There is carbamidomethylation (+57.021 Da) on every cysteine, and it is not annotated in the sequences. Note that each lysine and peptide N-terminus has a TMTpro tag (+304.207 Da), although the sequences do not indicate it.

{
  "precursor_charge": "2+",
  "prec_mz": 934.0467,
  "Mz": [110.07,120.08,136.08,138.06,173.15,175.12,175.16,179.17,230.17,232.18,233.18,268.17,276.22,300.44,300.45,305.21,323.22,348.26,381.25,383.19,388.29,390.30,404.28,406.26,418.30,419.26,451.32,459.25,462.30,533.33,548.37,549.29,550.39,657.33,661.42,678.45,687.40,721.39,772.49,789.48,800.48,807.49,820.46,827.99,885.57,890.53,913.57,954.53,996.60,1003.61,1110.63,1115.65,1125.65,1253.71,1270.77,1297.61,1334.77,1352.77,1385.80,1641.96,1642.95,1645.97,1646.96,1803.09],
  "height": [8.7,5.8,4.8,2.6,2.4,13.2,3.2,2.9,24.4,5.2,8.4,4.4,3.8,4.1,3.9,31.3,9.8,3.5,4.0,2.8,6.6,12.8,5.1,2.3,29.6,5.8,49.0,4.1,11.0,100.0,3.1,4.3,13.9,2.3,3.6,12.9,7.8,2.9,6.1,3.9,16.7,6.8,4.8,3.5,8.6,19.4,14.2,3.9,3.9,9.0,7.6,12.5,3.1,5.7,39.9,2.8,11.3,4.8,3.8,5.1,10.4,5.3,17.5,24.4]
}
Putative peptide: LDPGLIM[Oxidation]EQVK, 99%
Modifications: oxidation on M7 | Elemental formula: C71[13C]14H145N15[15N]4O24S | Theoretical neutral mass: 1866.0782 Da | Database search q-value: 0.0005 | Organism: Homo sapiens | Neutral mass: 1866.079 Da
Interpreted peaks: y1 +K (451.32), y2 +V (550.39), y3 +Q (678.45), y4 +E (807.49), y5 +M[Oxidation] (954.53), y9 (1334.77), b1 +L (418.30), b2 +D (533.33), b4 +PG (687.40), b5 +L (800.48), b6 +I (913.57), y3-NH3 (661.42), y4-H2O (789.48), y5-CH4SO (890.53), y6-CH4SO (1003.61), y9-CH4SO (1270.77), y10-CH4SO (1385.80), b7-CH4SO (996.60), b8-CH4SO (1125.65), b9-CH4SO (1253.71), b10-CH4SO (1352.77), a1 (390.30), a5 (772.49), a6 (885.57), int PGL (268.17), int PGLI (381.25), int DPGL (383.19), int PGLIM[Oxidation]E (657.33), cleaved tag (305.21)

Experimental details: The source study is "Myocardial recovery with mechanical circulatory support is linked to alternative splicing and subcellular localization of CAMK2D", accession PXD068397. The biological material was derived from Homo sapiens. Proteolysis: trypsin. Spectra from Q Exactive HF-X. Fragments with a clear isotope pattern were recalculated as singly charged ions.